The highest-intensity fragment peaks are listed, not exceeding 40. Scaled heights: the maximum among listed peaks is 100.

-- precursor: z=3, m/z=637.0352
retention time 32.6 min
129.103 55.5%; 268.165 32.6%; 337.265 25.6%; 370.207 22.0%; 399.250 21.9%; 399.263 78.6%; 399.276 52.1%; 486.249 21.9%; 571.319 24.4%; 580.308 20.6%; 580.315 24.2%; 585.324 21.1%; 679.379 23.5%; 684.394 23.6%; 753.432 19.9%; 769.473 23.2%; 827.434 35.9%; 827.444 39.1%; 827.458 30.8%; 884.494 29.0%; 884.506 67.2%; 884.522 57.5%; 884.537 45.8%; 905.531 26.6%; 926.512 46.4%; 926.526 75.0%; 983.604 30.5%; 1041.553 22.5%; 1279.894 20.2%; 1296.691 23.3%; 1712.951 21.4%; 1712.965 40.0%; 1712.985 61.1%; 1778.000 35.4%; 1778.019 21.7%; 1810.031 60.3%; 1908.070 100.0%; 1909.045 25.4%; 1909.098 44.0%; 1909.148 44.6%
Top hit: GTRGLWRGVVPTAQRAAI, 0.80
Precursor neutral mass: 1908.084 Da
Annotated peaks:
129.103 55.5% "none"; 268.165 32.6% "none"; 337.265 25.6% "none"; 370.207 22.0% "none"; 399.250 21.9% "none"; 399.263 78.6% "none"; 399.276 52.1% "none"; 486.249 21.9% "none"; 571.319 24.4% "none"; 580.308 20.6% "none"; 580.315 24.2% "none"; 585.324 21.1% "none"; 679.379 23.5% "none"; 684.394 23.6% "none"; 753.432 19.9% "none"; 769.473 23.2% "y14++"; 827.434 35.9% "none"; 827.444 39.1% "none"; 827.458 30.8% "b7"; 884.494 29.0% "b8"; 884.506 67.2% "none"; 884.522 57.5% "none"; 884.537 45.8% "none"; 905.531 26.6% "none"; 926.512 46.4% "none"; 926.526 75.0% "y9"; 983.604 30.5% "none"; 1041.553 22.5% "none"; 1279.894 20.2% "none"; 1296.691 23.3% "none"; 1712.951 21.4% "none"; 1712.965 40.0% "none"; 1712.985 61.1% "none"; 1778.000 35.4% "b17"; 1778.019 21.7% "none"; 1810.031 60.3% "none"; 1908.070 100.0% "none"; 1909.045 25.4% "none"; 1909.098 44.0% "precursor"; 1909.148 44.6% "none"

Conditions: Biological source: Homo sapiens. Sample details: run type: fraction series; strain: IHW09063; material: HLA-homozygous B lymphoblastoid cells; medium: RPMI with 15% fetal bovine serum and sodium pyruvate; extract: HLA-DQ-bound peptides (SPVL3 antibody affinity eluate); fraction: RP-HPLC fraction 25. Note that the peptides were measured with no protease digestion. Recorded on TripleTOF 5600.